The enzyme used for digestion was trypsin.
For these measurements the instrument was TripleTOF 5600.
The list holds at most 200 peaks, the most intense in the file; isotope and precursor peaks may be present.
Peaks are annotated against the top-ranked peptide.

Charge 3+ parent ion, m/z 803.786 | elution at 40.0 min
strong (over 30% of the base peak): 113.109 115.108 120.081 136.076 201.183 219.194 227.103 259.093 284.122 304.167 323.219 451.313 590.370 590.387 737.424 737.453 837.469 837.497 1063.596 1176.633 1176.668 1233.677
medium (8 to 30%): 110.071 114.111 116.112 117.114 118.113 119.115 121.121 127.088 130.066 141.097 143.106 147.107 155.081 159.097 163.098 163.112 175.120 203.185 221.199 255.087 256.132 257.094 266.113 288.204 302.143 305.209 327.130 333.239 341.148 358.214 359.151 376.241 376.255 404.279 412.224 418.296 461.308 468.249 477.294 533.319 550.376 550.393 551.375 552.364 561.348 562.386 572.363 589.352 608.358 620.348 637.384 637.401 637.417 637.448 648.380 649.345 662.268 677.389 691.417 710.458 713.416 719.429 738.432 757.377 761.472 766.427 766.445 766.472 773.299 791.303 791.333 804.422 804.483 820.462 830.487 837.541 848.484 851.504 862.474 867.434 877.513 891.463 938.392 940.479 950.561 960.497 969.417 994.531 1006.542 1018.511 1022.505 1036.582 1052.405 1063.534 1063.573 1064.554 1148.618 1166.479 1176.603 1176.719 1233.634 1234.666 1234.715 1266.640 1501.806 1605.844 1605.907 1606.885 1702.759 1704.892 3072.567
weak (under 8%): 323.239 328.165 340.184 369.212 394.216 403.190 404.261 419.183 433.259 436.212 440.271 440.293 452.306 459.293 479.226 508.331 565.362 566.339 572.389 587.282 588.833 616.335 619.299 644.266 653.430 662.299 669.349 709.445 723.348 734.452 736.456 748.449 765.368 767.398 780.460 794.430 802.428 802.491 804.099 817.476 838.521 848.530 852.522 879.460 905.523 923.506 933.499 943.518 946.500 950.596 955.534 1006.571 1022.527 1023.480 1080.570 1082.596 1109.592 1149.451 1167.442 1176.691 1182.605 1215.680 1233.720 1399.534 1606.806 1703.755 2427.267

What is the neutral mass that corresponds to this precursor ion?
A neutral mass of 2408.336 Da follows from (m/z − 1.00728) × 3.

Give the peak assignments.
[(451.313, "y1"), (550.393, "y2"), (637.417, "y3"), (766.472, "y4"), (837.497, "y5"), (950.596, "y6"), (588.833, "y8^2"), (1233.720, "y9"), (376.255, "b1"), (477.294, "b2"), (590.387, "b3"), (737.453, "b4"), (1006.542, "b7"), (1063.573, "b8"), (1176.668, "b9"), (1233.677, "b10"), (748.449, "y4-H2O"), (820.462, "y5-NH3"), (608.358, "y9-H2O^2"), (1501.806, "y12-NH3"), (459.293, "b2-H2O"), (572.363, "b3-H2O"), (719.429, "b4-H2O"), (1215.680, "b10-H2O"), (562.386, "a3"), (266.113, "internal GPE-H2O"), (284.122, "internal GPE"), (327.130, "internal PGDG"), (340.184, "internal PEI"), (358.214, "internal LFP"), (113.109, "tag reporter"), (114.111, "tag reporter"), (115.108, "tag reporter"), (116.112, "tag reporter"), (117.114, "tag reporter"), (118.113, "tag reporter"), (119.115, "tag reporter"), (121.121, "tag reporter")]

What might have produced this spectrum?
1. (itraq8)-ATLFPGDGIGPEIAESVK(itraq8)	very high, 99%

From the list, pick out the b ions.
b1, b2, b3, b4, b7, b8, b9 and b10.